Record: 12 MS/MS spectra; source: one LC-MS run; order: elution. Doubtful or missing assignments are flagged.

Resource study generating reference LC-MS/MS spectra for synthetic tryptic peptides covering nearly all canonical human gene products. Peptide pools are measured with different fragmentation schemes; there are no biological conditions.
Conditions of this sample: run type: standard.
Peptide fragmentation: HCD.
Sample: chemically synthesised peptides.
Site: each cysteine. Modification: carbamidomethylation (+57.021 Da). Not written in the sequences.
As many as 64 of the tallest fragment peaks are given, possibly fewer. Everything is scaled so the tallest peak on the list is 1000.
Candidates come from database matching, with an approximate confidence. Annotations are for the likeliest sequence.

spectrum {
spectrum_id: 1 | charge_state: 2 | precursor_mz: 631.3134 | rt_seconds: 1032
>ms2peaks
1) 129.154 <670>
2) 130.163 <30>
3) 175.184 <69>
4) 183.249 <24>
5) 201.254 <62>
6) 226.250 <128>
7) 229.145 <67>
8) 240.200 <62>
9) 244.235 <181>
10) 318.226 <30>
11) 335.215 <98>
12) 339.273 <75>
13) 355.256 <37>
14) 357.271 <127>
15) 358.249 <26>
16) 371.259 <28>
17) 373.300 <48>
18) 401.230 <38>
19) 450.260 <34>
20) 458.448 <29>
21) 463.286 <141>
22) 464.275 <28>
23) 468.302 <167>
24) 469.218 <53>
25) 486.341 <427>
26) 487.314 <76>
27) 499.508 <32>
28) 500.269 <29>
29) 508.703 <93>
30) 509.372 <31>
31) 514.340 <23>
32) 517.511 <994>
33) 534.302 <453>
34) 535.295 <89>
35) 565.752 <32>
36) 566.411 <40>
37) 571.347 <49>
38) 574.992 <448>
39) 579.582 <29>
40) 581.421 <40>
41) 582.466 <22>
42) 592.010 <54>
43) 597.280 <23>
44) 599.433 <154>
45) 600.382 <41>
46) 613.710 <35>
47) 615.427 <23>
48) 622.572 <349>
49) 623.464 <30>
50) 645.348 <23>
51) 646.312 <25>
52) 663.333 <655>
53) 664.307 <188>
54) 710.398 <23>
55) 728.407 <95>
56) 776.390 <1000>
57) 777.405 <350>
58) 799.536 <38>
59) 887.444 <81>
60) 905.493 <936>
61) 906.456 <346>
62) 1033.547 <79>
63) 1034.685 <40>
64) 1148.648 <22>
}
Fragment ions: none
Possible identities:
* LDKELEAQCR, probability 60%
Observed mass: 1260.612 Da

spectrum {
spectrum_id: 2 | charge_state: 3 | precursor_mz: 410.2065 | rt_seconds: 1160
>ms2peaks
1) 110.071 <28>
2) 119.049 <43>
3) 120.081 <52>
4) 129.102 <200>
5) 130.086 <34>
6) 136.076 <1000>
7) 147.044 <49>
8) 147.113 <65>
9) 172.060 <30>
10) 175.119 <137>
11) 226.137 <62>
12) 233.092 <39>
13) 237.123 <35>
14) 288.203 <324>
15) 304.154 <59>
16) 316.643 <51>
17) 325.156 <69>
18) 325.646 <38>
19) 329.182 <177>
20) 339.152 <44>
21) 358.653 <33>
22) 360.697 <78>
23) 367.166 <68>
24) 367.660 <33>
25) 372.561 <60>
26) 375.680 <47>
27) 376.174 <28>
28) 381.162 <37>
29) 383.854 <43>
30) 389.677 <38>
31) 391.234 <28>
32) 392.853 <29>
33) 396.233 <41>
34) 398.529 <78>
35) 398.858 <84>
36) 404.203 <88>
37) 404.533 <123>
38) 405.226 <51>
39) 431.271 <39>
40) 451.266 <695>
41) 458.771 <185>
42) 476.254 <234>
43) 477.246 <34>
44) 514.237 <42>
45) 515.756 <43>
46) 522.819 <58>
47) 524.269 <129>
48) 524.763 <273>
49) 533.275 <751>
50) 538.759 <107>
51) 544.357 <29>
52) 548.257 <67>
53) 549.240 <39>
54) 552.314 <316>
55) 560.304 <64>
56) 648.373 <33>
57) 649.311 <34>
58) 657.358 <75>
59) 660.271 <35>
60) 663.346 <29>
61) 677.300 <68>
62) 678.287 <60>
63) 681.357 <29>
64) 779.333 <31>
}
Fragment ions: {"y1 +R": 175.119, "y2 +I": 288.203, "y3 +Y": 451.266, "y3++": 226.137, "y4 +T": 552.314, "y5 +E": 681.357, "y7++ +RN": 476.254, "y8++ +N": 533.275, "b4": 548.257, "b5 +E": 677.300, "b5++": 339.152, "b6++ +T": 389.677, "y5-H2O": 663.346, "y8-H2O++": 524.269, "y8-NH3++": 524.763, "b5-NH3": 660.271, "b6-NH3++": 381.162, "precursor-H2O+++": 404.203, "precursor-NH3+++": 404.533, "int. NRNE": 514.237, "Y immonium": 136.076}
Possible identities:
* YNRNETYIR, probability 99%
Observed mass: 1227.598 Da

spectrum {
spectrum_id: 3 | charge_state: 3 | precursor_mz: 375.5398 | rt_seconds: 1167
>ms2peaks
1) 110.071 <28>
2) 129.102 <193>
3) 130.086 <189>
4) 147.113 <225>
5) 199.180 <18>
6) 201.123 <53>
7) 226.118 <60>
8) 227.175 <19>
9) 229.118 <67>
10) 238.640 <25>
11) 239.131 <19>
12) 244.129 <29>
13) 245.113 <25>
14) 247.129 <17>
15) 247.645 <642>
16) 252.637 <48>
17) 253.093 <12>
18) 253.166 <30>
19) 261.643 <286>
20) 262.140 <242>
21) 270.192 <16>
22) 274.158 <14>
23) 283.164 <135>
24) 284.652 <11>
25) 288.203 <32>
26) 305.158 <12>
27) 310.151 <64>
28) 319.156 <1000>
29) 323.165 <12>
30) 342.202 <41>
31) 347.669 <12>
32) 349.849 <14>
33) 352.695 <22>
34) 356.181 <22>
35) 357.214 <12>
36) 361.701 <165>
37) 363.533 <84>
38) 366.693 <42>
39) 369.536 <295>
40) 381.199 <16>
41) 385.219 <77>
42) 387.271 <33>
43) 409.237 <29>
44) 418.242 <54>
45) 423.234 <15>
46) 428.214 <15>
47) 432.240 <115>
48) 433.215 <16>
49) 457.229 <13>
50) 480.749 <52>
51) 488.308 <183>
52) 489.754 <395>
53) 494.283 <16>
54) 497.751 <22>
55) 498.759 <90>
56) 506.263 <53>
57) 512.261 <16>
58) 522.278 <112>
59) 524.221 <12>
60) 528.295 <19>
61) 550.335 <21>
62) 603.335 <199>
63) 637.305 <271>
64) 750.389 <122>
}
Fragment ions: {"y1 +K": 147.113, "y2 +D": 262.140, "y4 +LL": 488.308, "y5 +D": 603.335, "y7++ +DH": 428.214, "y8++ +R": 506.263, "b2 +IR": 270.192, "b3 +D": 385.219, "b4 +H": 522.278, "b4++": 261.643, "b5 +D": 637.305, "b5++": 319.156, "b6 +L": 750.389, "b7++ +L": 432.240, "b8++ +D": 489.754, "y1-H2O": 129.102, "y1-NH3": 130.086, "y2-H2O": 244.129, "y2-NH3": 245.113, "y3-H2O": 357.214, "y8-NH3++": 497.751, "b2-NH3": 253.166, "b4-H2O++": 252.637, "b5-H2O++": 310.151, "b6-H2O++": 366.693, "b7-H2O++": 423.234, "b8-H2O++": 480.749, "a4": 494.283, "precursor-H2O+++": 369.536, "int. LL-CO": 199.180, "int. DL-CO": 201.123, "int. LL": 227.175, "int. DL": 229.118, "int. DH": 253.093, "int. DLL": 342.202, "int. DLLD": 457.229, "int. RDHD": 524.221, "H immonium": 110.071}
Possible identities:
* IRDHDLLDK, probability 99%
Observed mass: 1123.598 Da

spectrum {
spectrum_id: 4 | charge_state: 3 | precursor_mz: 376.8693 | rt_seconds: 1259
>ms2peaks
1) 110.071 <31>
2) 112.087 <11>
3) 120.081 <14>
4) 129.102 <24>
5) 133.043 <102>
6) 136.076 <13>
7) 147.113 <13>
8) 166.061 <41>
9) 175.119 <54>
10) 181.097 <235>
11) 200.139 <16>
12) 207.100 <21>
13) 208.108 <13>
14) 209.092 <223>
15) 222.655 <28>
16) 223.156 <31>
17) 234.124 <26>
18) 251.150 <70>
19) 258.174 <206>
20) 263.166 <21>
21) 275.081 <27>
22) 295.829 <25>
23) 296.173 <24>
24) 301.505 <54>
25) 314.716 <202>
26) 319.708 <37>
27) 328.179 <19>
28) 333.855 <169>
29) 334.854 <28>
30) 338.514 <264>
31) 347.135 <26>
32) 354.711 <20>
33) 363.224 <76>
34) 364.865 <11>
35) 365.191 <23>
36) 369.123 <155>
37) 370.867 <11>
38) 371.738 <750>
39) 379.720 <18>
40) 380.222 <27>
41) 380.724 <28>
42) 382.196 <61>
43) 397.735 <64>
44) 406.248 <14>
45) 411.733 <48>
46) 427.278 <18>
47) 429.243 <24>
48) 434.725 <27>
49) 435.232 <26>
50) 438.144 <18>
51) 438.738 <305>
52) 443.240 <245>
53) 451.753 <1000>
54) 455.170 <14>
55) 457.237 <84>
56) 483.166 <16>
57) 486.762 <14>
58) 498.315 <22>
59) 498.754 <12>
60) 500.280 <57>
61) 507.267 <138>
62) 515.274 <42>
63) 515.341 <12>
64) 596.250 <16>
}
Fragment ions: {"y1 +R": 175.119, "y3++ +LR": 222.655, "y4 +A": 515.341, "y4++": 258.174, "y5++ +L": 314.716, "y6++ +N": 371.738, "y7++ +C": 451.753, "y7+++": 301.505, "y8++ +P": 500.280, "y8+++": 333.855, "y3-NH3": 427.278, "y4-NH3": 498.315, "y6-NH3++": 363.224, "y7-NH3++": 443.240, "b2-H2O": 209.092, "b3-H2O": 369.123, "b4-H2O": 483.166, "b5-H2O": 596.250, "precursor-H2O+++": 370.867, "int. CN": 275.081, "R-NH3 immonium": 112.087, "C(cam) immonium": 133.043}
Possible identities:
* EPCNLALRR, probability 99%
Observed mass: 1127.586 Da

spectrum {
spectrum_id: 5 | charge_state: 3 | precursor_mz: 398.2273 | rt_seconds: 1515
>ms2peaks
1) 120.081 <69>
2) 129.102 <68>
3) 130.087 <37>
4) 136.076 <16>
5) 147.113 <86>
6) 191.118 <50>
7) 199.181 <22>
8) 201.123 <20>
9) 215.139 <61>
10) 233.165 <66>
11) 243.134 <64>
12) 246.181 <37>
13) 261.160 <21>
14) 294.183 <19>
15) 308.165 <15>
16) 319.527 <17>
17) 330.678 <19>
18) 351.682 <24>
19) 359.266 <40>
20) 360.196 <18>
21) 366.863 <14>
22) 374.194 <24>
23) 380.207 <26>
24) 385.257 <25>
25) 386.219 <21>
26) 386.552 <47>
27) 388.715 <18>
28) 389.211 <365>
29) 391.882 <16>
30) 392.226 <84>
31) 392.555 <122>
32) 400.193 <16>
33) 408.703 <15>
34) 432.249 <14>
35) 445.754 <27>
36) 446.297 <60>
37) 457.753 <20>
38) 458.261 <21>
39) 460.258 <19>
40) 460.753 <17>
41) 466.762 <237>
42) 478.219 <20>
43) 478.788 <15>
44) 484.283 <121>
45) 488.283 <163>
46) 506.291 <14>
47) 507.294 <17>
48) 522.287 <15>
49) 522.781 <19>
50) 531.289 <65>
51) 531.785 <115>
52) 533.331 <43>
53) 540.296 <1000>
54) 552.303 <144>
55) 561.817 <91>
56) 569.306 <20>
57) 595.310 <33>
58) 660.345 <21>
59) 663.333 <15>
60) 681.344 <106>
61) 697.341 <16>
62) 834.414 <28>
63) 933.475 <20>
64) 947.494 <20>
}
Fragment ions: {"y1 +K": 147.113, "y2 +V": 246.181, "y3 +L": 359.266, "y4 +S": 446.297, "y5 +S": 533.331, "y7++ +EN": 388.715, "y8++ +R": 466.762, "y9++ +F": 540.296, "b2 +LF": 261.160, "b5 +REN": 660.345, "b5++": 330.678, "b6++ +S": 374.194, "b7 +S": 834.414, "b8 +L": 947.494, "y1-H2O": 129.102, "y1-NH3": 130.087, "y4-NH3++": 215.139, "y8-H2O++": 457.753, "y9-H2O++": 531.289, "y9-NH3++": 531.785, "b7-H2O++": 408.703, "a2": 233.165, "precursor-H2O+++": 392.226, "precursor-NH3+++": 392.555, "int. SL": 201.123, "int. REN": 400.193, "F immonium": 120.081}
Possible identities:
* LFRENSSLVK, probability 99%
Observed mass: 1191.660 Da

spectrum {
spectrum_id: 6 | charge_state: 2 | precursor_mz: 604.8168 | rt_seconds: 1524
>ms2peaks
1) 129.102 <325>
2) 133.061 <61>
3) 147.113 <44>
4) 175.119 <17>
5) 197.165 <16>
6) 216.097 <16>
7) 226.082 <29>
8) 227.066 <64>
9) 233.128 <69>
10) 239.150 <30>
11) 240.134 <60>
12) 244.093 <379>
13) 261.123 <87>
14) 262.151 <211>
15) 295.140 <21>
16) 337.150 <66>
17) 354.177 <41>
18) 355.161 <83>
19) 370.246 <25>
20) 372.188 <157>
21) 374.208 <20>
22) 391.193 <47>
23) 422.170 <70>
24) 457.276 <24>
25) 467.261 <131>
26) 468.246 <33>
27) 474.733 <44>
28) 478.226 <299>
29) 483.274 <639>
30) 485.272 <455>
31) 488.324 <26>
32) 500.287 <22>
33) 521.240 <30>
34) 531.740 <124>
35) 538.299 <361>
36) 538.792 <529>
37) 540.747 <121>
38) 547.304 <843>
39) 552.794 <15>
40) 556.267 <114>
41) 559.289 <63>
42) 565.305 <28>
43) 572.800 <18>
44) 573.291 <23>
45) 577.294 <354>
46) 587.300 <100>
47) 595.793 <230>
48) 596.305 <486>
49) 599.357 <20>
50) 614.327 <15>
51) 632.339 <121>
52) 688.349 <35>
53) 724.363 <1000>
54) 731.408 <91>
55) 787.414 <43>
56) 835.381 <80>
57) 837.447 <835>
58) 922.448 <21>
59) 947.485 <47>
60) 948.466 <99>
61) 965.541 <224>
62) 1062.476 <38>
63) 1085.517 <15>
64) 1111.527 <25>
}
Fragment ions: {"y1 +R": 175.119, "y2 +S": 262.151, "y3 +E": 391.193, "y4 +S": 478.226, "y5 +V": 577.294, "y6 +F": 724.363, "y7 +L": 837.447, "y8 +K": 965.541, "y8++": 483.274, "y9++ +Q": 547.304, "b2 +DQ": 244.093, "b3 +K": 372.188, "b4 +L": 485.272, "b5 +F": 632.339, "b6 +V": 731.408, "b8 +SE": 947.485, "y5-H2O": 559.289, "y9-H2O++": 538.299, "y9-NH3++": 538.792, "b2-H2O": 226.082, "b2-NH3": 227.066, "b3-H2O": 354.177, "b3-NH3": 355.161, "b4-H2O": 467.261, "b4-NH3": 468.246, "b5-H2O": 614.327, "a2": 216.097, "a4": 457.276, "precursor-NH3++": 596.305, "int. QKL": 370.246, "int. KLFV": 488.324}
Possible identities:
* DQKLFVSESR, probability 99%
Observed mass: 1207.619 Da

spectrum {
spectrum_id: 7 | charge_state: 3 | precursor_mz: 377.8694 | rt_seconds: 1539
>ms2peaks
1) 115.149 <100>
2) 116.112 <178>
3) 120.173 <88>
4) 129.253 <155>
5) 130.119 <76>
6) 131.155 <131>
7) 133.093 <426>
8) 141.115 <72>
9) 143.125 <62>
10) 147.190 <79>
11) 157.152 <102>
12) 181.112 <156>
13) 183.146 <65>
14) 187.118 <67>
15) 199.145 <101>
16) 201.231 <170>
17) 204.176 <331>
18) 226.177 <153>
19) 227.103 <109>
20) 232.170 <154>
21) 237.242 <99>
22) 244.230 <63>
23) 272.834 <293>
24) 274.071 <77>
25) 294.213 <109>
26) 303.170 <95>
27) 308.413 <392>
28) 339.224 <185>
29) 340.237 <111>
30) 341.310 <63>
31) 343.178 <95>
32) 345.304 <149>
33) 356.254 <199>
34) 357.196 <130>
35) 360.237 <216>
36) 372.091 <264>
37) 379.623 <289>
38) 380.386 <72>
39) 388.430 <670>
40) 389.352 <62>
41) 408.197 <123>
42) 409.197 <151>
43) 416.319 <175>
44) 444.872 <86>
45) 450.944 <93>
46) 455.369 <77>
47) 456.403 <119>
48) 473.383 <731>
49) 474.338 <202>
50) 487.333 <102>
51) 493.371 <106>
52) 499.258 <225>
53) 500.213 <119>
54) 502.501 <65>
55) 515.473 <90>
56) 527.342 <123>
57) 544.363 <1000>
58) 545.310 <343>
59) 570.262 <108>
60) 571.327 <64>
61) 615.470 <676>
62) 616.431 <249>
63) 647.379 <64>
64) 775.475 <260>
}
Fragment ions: {"y3 +RGK": 360.237, "y5 +AL": 544.363}
Possible identities:
* QDLCAALRGK, probability 60%
Observed mass: 1130.586 Da

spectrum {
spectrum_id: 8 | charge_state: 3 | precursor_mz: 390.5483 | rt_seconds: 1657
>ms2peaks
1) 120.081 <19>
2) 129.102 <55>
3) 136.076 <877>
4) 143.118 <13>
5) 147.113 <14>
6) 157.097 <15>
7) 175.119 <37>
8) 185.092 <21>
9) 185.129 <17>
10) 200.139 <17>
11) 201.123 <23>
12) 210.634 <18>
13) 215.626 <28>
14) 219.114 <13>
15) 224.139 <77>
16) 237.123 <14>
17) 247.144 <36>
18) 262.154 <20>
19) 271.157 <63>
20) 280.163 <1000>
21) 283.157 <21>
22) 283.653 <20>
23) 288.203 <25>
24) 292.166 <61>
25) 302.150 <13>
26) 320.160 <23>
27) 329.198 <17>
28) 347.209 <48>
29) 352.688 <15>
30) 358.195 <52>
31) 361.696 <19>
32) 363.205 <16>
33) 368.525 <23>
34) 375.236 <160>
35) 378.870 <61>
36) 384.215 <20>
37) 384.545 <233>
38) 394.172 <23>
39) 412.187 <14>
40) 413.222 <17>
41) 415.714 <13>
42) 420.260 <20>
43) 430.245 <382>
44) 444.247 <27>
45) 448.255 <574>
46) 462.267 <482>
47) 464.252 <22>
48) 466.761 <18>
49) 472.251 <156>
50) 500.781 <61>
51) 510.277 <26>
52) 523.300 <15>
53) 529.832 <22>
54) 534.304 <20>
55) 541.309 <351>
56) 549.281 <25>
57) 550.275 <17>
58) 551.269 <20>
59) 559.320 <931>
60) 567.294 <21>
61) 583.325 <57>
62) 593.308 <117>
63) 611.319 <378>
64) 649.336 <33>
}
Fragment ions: {"y1 +R": 175.119, "y2 +L": 288.203, "y3 +S": 375.236, "y4 +S": 462.267, "y5 +P": 559.320, "y5++": 280.163, "y6++ +Y": 361.696, "b2 +KA": 200.139, "b3 +F": 347.209, "b4 +T": 448.255, "b5 +Y": 611.319, "y5-H2O": 541.309, "y5-H2O++": 271.157, "y6-H2O++": 352.688, "b3-H2O": 329.198, "b4-H2O": 430.245, "b4-H2O++": 215.626, "b5-H2O": 593.308, "a4": 420.260, "a5": 583.325, "precursor-H2O+++": 384.545, "int. PS-CO": 157.097, "int. PS": 185.092, "int. SL": 201.123, "int. AF": 219.114, "int. AFT-H2O": 302.150, "int. AFT": 320.160, "int. FTY": 412.187, "F immonium": 120.081, "Y immonium": 136.076}
Possible identities:
* KAFTYPSSLR, probability 99%
Observed mass: 1168.623 Da

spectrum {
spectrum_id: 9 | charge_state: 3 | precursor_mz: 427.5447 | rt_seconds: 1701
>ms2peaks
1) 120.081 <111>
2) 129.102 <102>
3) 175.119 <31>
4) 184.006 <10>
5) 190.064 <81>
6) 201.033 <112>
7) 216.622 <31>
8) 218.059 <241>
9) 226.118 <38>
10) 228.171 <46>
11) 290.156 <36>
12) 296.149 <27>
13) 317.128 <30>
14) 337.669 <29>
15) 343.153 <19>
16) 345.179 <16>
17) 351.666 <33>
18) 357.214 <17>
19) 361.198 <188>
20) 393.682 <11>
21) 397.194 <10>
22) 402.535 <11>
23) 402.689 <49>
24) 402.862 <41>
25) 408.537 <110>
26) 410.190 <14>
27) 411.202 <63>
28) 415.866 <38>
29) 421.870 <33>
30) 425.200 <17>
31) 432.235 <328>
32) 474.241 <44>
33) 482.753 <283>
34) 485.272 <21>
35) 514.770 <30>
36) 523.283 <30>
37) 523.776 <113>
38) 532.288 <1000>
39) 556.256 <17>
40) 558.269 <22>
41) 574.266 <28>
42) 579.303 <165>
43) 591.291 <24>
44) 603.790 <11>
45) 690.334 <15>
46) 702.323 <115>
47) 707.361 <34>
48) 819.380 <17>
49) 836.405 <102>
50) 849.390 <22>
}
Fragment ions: {"y1 +R": 175.119, "y2 +W": 361.198, "y3 +A": 432.235, "y3++": 216.622, "y4 +F": 579.303, "y4++": 290.156, "y5 +Q": 707.361, "y6 +E": 836.405, "y7++ +K": 482.753, "y8++ +V": 532.288, "y9+++ +C": 408.537, "b2 +GC": 218.059, "b3 +V": 317.128, "b5 +KE": 574.266, "b6 +Q": 702.323, "b6++": 351.666, "b7 +F": 849.390, "b7++": 425.200, "y5-NH3": 690.334, "y6-NH3": 819.380, "y6-NH3++": 410.190, "y7-NH3++": 474.241, "y8-H2O++": 523.283, "y8-NH3++": 523.776, "y9-NH3++": 603.790, "b5-H2O": 556.256, "b6-NH3++": 343.153, "a2": 190.064, "precursor-NH3+++": 421.870, "int. VK": 228.171, "int. VKE": 357.214, "int. VKEQ": 485.272, "F immonium": 120.081}
Possible identities:
* GCVKEQFAWR, probability 99%
Observed mass: 1279.612 Da

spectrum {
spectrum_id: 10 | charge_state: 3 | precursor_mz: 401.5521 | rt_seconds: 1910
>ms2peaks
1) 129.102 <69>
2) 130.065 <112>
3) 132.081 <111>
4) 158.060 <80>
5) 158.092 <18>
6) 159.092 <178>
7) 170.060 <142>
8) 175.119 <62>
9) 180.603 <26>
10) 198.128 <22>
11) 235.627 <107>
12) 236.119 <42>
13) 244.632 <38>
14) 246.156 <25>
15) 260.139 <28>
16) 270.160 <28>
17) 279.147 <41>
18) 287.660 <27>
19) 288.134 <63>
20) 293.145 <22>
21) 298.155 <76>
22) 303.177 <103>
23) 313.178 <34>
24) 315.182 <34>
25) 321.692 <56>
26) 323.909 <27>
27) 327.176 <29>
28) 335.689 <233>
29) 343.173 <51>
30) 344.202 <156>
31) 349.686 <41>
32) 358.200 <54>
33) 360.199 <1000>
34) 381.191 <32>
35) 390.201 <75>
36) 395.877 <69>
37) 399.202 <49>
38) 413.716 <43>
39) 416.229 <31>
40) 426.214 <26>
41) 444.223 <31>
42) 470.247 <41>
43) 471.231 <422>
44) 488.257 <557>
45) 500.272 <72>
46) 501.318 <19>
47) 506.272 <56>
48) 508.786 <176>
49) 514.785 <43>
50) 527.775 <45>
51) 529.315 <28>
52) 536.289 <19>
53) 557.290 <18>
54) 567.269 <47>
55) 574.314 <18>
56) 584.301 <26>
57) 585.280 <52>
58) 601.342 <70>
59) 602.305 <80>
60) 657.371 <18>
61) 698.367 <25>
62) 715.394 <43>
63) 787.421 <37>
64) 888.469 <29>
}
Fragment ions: {"y1 +R": 175.119, "y2 +A": 246.156, "y3 +G": 303.177, "y4 +G": 360.199, "y4++": 180.603, "y5 +Q": 488.257, "y5++": 244.632, "y6 +L": 601.342, "y7 +W": 787.421, "y8 +T": 888.469, "y9++ +K": 508.786, "b2 +WK": 315.182, "b2++": 158.092, "b3 +T": 416.229, "b4 +W": 602.305, "b5 +L": 715.394, "b5++": 358.200, "y4-NH3": 343.173, "y5-NH3": 471.231, "y5-NH3++": 236.119, "y9-NH3++": 500.272, "b2-NH3": 298.155, "b3-NH3": 399.202, "b4-H2O": 584.301, "b4-NH3": 585.280, "b4-NH3++": 293.145, "b5-NH3": 698.367, "b5-NH3++": 349.686, "b6-NH3++": 413.716, "b8-H2O++": 470.247, "a4": 574.314, "precursor-NH3+++": 395.877, "int. TW-CO": 260.139, "int. TW": 288.134, "int. KTWL": 529.315, "W immonium": 159.092}
Possible identities:
* WKTWLQGGAR, probability 99%
Observed mass: 1201.634 Da

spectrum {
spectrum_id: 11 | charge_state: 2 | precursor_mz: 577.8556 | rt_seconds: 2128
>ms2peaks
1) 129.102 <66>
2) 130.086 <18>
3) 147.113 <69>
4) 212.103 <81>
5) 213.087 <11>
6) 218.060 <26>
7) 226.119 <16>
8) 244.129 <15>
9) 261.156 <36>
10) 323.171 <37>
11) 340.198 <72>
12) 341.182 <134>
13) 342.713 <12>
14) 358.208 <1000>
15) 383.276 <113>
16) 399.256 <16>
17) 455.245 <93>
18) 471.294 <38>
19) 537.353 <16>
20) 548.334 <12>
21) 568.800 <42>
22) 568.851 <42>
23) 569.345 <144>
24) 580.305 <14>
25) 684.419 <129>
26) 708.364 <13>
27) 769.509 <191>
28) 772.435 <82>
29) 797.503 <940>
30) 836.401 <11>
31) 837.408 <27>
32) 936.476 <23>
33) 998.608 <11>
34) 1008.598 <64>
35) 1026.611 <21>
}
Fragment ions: {"y1 +K": 147.113, "y2 +N": 261.156, "y3 +P": 358.208, "y4 +I": 471.294, "y7 +PGF": 772.435, "y9 +LI": 998.608, "b3 +RLI": 383.276, "b5 +PG": 537.353, "b6 +F": 684.419, "b6++": 342.713, "b7 +I": 797.503, "b7++": 399.256, "b9 +PN": 1008.598, "y1-H2O": 129.102, "y1-NH3": 130.086, "y2-NH3": 244.129, "y3-H2O": 340.198, "y3-NH3": 341.182, "a7": 769.509, "precursor-H2O++": 568.851, "precursor-NH3++": 569.345, "int. PN": 212.103}
Possible identities:
* RLIPGFIPNK, probability 99%
Observed mass: 1153.697 Da

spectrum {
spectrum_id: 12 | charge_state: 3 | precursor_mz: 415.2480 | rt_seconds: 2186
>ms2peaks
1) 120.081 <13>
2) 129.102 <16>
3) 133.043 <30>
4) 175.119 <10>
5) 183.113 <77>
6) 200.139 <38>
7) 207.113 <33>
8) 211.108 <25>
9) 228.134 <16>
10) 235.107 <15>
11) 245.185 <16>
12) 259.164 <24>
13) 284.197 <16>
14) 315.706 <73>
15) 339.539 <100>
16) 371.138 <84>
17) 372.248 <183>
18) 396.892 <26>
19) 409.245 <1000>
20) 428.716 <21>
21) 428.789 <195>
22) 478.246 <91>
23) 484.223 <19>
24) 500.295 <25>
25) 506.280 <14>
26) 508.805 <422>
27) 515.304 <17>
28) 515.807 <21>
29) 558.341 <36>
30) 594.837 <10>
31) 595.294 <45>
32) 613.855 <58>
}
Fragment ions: {"y1 +R": 175.119, "y4++ +SVR": 259.164, "y5++ +L": 315.706, "y6++ +L": 372.248, "y7++ +L": 428.789, "y8++ +C": 508.805, "y8+++": 339.539, "y9++ +V": 558.341, "b2 +QV": 228.134, "y4-NH3": 500.295, "b2-NH3": 211.108, "b3-NH3": 371.138, "b4-NH3": 484.223, "a2": 200.139, "precursor-H2O+++": 409.245, "C(cam) immonium": 133.043}
Possible identities:
* QVCLLLSVRR, probability 99%
Observed mass: 1242.722 Da